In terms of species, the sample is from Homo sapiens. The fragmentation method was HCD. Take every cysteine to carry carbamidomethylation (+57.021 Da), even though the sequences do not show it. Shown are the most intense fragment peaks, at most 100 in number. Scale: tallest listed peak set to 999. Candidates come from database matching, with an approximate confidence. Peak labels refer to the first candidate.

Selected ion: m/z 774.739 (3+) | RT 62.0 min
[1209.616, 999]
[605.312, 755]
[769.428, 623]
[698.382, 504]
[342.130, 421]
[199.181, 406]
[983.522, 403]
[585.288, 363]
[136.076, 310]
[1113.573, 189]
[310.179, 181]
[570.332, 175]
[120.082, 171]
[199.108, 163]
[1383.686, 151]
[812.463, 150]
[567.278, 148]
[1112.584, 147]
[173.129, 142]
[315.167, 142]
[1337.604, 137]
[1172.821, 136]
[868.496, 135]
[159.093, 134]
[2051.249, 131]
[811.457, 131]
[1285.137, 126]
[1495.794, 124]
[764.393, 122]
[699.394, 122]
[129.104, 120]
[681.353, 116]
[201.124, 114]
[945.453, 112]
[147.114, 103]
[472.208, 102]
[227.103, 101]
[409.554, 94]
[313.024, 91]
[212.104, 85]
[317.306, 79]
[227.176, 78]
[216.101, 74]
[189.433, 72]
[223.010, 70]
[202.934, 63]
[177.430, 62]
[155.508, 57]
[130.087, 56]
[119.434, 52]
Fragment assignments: y1 +K = 147.114 | y2 +Y = 310.179 | y4 +FL = 570.332 | y6 +AQ = 769.428 | y7 +V = 868.496 | y8 +D = 983.522 | y9 +E = 1112.584 | y10 +P = 1209.616 | y10^2 = 605.312 | y12 +SS = 1383.686 | b2 +LI = 227.176 | b5 +END = 585.288 | b6 +L = 698.382 | b7 +L = 811.457 | b10 +QSS = 1113.573 | y1-H2O = 129.104 | y1-NH3 = 130.087 | b5-H2O = 567.278 | b6-NH3 = 681.353 | a2 = 199.181 | internal-PE-CO = 199.108 | internal-QS = 216.101 | internal-PE = 227.103 | internal-PED = 342.130 | internal-IEND = 472.208 | imm. F = 120.082 | imm. Y = 136.076
ID: LIENDLLQSSPEDVAQFLYK
Confidence: very strong
Modifications: none
Theoretical neutral mass: 2321.1791 Da
Matched intensity: 75%
Cleavages seen: 13 of 19
Neutral mass: 2321.195 Da
Stretches of unproven order: E3-D5, A15-Q16, F17-L18